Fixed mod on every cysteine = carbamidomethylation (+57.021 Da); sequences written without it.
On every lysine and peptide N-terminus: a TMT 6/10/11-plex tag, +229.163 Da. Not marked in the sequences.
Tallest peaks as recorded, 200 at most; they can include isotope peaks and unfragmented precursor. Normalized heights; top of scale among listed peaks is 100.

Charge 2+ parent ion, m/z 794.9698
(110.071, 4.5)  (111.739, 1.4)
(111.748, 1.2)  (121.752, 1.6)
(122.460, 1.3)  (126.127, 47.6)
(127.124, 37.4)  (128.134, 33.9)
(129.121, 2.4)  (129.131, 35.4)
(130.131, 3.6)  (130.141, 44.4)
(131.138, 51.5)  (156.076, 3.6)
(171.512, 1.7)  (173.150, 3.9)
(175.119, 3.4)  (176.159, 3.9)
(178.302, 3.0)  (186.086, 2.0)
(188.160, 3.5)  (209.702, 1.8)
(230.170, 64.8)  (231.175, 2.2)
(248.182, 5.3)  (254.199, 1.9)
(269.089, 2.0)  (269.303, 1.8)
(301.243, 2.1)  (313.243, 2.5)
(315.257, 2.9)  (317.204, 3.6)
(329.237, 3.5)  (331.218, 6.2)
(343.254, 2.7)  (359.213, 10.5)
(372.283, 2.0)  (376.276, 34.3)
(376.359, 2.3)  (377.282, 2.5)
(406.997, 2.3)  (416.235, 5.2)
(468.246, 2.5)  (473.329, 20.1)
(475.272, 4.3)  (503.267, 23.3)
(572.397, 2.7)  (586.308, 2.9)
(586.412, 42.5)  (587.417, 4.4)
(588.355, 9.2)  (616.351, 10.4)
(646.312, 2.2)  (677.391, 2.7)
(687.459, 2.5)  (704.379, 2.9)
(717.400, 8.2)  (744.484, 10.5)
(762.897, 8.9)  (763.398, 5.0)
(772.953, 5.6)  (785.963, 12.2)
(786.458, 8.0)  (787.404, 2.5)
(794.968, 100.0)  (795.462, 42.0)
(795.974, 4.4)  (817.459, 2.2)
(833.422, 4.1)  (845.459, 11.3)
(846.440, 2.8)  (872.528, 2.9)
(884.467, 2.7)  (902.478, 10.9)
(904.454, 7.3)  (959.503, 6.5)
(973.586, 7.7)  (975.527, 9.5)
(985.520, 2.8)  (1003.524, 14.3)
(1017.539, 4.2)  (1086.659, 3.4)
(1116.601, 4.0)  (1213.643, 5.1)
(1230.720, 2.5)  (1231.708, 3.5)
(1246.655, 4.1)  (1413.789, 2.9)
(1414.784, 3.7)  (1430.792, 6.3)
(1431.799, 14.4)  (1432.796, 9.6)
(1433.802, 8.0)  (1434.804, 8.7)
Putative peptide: EGSITQGTPLK
How sure: near certain
Chemical formula: C64[13C]8H123N15[15N]2O22
Theoretical neutral mass: 1587.9238 Da
Bond coverage: 9 of 10
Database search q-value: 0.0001
Stretches of unproven order: P9-L10
Assignments:
y1+	376.276
y3+	586.412
y4+	687.459
y5+	744.484
y7+	973.586
y8+	1086.659
y10+	1230.720
b1+	359.213
b2+	416.235
b3+	503.267
b4+	616.351
b5+	717.400
b6+	845.459
b7+	902.478
b8+	1003.524
b7-H2O+	884.467
b8-H2O+	985.520
a1+	331.218
a3+	475.272
a4+	588.355
a6+	817.459
a8+	975.527
precursor-H2O++	785.963
precursor++	794.968
int. QG	186.086
tag ion	230.170
reporter ion	126.127
reporter ion	127.124
reporter ion	128.134
reporter ion	129.131
reporter ion	130.131
reporter ion	130.141
reporter ion	131.138
tag ion iso1	231.175
y1+ iso1	377.282
y3+ iso1	587.417
precursor-H2O++ iso1	786.458

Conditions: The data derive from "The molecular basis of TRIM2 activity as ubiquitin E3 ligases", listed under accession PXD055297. Species listed for the study: Homo sapiens and Mus musculus. Sample details: method: TMT isobaric labelling, high pH reversed-phase fractionation, nanoLC-MS/MS DDA; fraction: fraction 11. Digest: trypsin. The technique used to fragment the peptides was HCD.